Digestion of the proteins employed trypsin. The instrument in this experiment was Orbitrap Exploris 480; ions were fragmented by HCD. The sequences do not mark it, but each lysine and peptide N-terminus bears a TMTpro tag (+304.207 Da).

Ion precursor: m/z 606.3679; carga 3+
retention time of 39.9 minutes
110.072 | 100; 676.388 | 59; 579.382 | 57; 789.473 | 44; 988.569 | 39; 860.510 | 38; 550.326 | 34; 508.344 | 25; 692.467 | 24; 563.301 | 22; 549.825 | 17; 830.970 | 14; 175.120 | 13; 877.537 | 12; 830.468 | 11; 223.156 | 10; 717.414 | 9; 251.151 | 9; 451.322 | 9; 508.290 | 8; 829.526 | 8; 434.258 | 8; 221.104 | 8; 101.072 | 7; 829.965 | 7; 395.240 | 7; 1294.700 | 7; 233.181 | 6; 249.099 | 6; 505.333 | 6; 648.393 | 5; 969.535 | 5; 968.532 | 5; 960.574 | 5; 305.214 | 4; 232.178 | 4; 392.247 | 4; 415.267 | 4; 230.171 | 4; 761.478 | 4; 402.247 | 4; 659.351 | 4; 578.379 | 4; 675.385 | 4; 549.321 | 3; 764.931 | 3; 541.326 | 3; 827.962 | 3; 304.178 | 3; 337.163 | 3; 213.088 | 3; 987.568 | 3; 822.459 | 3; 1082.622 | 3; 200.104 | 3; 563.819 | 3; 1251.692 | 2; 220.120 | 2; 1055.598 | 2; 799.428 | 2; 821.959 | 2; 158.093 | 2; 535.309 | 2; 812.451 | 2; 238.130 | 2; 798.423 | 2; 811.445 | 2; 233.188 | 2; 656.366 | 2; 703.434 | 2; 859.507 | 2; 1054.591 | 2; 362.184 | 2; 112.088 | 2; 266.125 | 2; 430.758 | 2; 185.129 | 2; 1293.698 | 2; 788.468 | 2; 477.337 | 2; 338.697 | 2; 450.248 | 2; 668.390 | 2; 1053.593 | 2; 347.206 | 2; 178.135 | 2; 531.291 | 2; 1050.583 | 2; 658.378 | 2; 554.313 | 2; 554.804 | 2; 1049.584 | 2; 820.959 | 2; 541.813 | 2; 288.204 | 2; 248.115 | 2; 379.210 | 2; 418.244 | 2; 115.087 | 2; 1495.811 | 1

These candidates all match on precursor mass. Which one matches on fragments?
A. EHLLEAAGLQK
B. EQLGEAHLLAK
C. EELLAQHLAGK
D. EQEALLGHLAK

Answer: C

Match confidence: almost certain, 99%
Fragment ions: 101.072 [imm Q], 110.072 [imm H], 185.129 [int LA], 200.104 [int AQ], 223.156 [int HL-CO], 238.130 [int QH-CO], 251.151 [int HL], 266.125 [int QH], 305.214 [cleaved tag], 337.163 [int AQH], 379.210 [int QHL], 415.267 [y5++], 434.258 [b1+], 450.248 [int LAQH], 451.322 [y1+], 508.344 [y2+], 535.309 [a2+], 554.313 [b7-H2O++], 554.804 [b7-NH3++], 563.301 [b2+], 579.382 [y3+], 648.393 [a3+], 658.378 [b3-H2O+], 676.388 [b3+], 692.467 [y4+], 761.478 [a4+], 789.473 [b4+], 829.526 [y5+], 860.510 [b5+], 960.574 [a6+], 988.569 [b6+]
Probable second peptide in the scan: SLPDLGLRQENIR, charge 3, m/z 605.69; its peaks: 175.120 [y1+], 288.204 [y2+], 402.247 [y3+], 505.333 [b2+], 531.291 [y4+], 659.351 [y5+], 717.414 [b4+]